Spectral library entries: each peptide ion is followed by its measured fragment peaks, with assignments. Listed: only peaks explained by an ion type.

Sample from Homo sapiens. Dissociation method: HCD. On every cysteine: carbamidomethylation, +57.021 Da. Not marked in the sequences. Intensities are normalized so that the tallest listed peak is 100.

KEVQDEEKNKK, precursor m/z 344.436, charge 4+
(101.072,10) (imm Q);(101.108,5) (a1);(102.055,17) (imm E);(129.102,100) (y1-H2O);(130.086,15) (y1-NH3);(147.113,20) (y1);(217.082,8) (internal DE-CO);(227.066,6) (internal DE-H2O)
(240.134,37) (b2-H2O);(241.082,3) (internal EE-H2O);(241.116,7) (b2-NH3);(243.145,7) (internal KN);(245.076,6) (internal DE);(258.145,10) (b2);(259.092,2) (internal EE);(259.176,2) (y4^2)
(275.208,5) (y2);(314.693,12) (y5-H2O^2);(323.698,5) (y5^2);(329.218,2) (a3);(339.203,8) (b3-H2O);(357.213,20) (b3);(372.226,3) (y3-NH3);(379.214,24) (y6-H2O^2)
(388.220,8) (y6^2);(389.252,11) (y3);(436.728,6) (y7-H2O^2);(437.223,6) (y7-NH3^2);(445.733,26) (y7^2);(468.247,2) (b4-NH3);(500.756,4) (y8-H2O^2);(501.249,58) (y8-NH3^2)
(509.761,2) (y8^2);(517.347,8) (y4);(583.271,2) (b5-NH3);(628.377,2) (y5-H2O);(646.389,7) (y5)
Match confidence: 99%